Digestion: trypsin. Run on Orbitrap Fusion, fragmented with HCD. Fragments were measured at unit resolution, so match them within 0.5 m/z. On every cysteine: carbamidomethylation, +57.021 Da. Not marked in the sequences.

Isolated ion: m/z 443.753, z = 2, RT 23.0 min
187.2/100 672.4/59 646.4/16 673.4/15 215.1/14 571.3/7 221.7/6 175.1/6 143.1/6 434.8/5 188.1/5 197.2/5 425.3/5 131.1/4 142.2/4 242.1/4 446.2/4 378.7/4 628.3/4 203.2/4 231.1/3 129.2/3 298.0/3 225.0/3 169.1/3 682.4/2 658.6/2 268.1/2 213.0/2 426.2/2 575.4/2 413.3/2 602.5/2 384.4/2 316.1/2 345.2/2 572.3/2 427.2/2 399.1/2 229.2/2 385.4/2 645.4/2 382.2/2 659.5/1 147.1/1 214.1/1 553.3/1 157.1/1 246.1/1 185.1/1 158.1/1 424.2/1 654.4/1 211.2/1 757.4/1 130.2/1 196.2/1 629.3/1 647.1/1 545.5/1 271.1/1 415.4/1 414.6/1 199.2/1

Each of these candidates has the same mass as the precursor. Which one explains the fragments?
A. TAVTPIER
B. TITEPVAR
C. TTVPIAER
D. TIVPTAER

B fits best. b and y ions matched in the spectrum: 1 for A, 8 for B, 3 for C and 3 for D.

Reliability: confident, 99%
Peak identities: 175.1 y1, 221.7 y4++, 571.3 y5, 672.4 y6, 215.1 b2, 425.3 y4-NH3, 197.2 b2-H2O, 187.2 a2, 434.8 precursor-H2O++, 572.3 y5 13C, 673.4 y6 13C